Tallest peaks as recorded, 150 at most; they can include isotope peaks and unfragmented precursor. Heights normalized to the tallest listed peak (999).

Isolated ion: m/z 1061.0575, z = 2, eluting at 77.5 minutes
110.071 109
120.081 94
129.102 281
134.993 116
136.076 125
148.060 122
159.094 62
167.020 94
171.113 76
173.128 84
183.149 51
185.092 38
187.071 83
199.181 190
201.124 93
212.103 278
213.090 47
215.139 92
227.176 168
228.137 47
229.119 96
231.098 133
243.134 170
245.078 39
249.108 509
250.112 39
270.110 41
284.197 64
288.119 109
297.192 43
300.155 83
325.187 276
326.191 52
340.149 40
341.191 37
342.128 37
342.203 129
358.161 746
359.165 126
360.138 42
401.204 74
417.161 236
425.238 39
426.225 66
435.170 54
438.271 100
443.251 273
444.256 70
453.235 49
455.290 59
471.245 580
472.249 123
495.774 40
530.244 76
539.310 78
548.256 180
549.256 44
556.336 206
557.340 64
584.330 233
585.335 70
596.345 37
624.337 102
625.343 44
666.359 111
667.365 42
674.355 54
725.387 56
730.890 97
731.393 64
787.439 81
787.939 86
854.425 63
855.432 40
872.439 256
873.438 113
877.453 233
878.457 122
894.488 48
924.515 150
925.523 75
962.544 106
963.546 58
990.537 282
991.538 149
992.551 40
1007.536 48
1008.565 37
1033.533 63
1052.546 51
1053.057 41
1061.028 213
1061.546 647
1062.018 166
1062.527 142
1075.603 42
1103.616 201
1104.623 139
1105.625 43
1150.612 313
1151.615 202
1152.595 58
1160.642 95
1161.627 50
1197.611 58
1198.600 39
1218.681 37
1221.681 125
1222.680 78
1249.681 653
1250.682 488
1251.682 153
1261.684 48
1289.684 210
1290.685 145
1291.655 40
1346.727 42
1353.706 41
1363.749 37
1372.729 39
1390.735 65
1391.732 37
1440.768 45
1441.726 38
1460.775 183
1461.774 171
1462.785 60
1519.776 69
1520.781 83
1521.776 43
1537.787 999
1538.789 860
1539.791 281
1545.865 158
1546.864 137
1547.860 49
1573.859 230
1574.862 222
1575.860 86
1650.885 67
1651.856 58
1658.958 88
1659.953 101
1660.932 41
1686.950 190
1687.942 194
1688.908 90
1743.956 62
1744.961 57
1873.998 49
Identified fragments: y1 148.060, IG internal 171.113, PS internal 185.092, GE internal 187.071, LL-CO internal 199.181, DL-CO internal 201.124, PN internal 212.103, a2 215.139, LL internal 227.176, DL internal 229.119, y2-H2O 231.098, b2 243.134, ED internal 245.078, y2 249.108, y2 isotope 250.112, GET-H2O internal 270.110, IIG internal 284.197, GET internal 288.119, IGE internal 300.155, PNI internal 325.187, PNI internal isotope 326.191, b3-H2O 340.149, PSR internal 341.191, DLL internal 342.203, b3 358.161, b3 isotope 359.165, y3-H2O 360.138, IGET internal 401.204, y4-H2O 417.161, y4 435.170, PNII internal 438.271, a4 443.251, a4 isotope 444.256, b4-H2O 453.235, b4 471.245, b4 isotope 472.249, y5-H2O 530.244, y5 548.256, y5 isotope 549.256, a5 556.336, a5 isotope 557.340, b5 584.330, b5 isotope 585.335, PNIIGE internal 624.337, PNIIGE internal isotope 625.343, PSRPEV internal 666.359, PSRPEV internal isotope 667.365, b13++ 730.890, b13++ isotope 731.393, b14++ 787.439, b14++ isotope 787.939, y8-H2O 854.425, y8-H2O isotope 855.432, y8 872.439, y8 isotope 873.438, b8 924.515, b8 isotope 925.523, precursor-NH3++ 1052.546, precursor-NH3++ isotope 1053.057, b10 1150.612, b10 isotope 1151.615, y11 1197.611, a11 1221.681, a11 isotope 1222.680, b11 1249.681, b11 isotope 1250.682, b11 2nd isotope 1251.682, b12 1346.727, y12 1353.706, b13 1460.775, b13 isotope 1461.774, b13 2nd isotope 1462.785, y14-H2O 1519.776, y14-H2O isotope 1520.781, y14-H2O 2nd isotope 1521.776, y14 1537.787, y14 isotope 1538.789, y14 2nd isotope 1539.791, a14 1545.865, a14 isotope 1546.864, a14 2nd isotope 1547.860, b14 1573.859, b14 isotope 1574.862, b14 2nd isotope 1575.860, y15 1650.885, a15 1658.958, a15 isotope 1659.953, b15 1686.950, b15 isotope 1687.942, b16 1743.956, b16 isotope 1744.961
Best candidate: LEDLLPSRPEVPNIIGETE
Confidence: confident
PTMs: none
Formula: C93H153N23O33
Calculated mass: 2120.1001 Da
Precursor error: +0.2 ppm
Protein: DnaJ homolog subfamily A member 2 (DNAJA2, O60884)
Location: 351-369
Taxon: Homo sapiens
Residues the ladder does not order: L1-E2, P6-S7, P9-E10

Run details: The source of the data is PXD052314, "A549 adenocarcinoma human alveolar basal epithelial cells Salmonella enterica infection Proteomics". The study covers Escherichia coli and Homo sapiens. A549 cells infected with Salmonella enterica; MAPP proteasome-peptide isolation, proteasome pull-down and whole-cell extract; trypsin digestion for shotgun; label-free LC-MS/MS on Orbitrap Exploris 480. Sample details: strain: A549; material: cells. The experiment did not involve protease digestion of the sample. Instrument: Orbitrap Exploris 480; fragmentation: HCD.